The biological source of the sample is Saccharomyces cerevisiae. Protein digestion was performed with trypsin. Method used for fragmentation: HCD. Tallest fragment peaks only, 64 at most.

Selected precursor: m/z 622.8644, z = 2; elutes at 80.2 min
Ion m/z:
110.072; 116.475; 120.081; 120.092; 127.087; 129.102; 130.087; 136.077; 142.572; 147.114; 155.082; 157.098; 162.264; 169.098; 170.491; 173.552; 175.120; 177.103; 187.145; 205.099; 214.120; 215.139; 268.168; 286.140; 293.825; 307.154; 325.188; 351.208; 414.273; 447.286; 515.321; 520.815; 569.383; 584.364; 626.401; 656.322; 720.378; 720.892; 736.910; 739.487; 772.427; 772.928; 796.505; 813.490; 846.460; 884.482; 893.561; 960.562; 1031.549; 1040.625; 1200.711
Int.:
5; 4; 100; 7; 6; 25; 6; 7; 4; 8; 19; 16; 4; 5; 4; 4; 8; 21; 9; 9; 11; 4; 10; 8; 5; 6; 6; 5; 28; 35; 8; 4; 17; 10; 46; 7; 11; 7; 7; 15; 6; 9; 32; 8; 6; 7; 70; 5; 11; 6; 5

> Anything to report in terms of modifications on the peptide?
No, none to report.

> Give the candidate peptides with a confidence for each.
GFFPGLGPALLR
Probability: 0.99
Other candidates: none

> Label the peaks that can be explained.
175.120 is y1, 569.383 is y5, 626.401 is y6, 739.487 is y7, 796.505 is y8, 893.561 is y9, 447.286 is y9²⁺, 1040.625 is y10, 520.815 is y10²⁺, 205.099 is b2, 177.103 is a2, 127.087 is internal PG-CO, 155.082 is internal PG, 169.098 is internal PA, 268.168 is internal PGL, 325.188 is internal PGLG, 120.081 is imm. F

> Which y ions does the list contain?
y1, y5, y6, y7, y8, y9 and y10.

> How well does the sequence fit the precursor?
The calculated m/z equals 622.8611; accordingly, the error equals +5.2 ppm.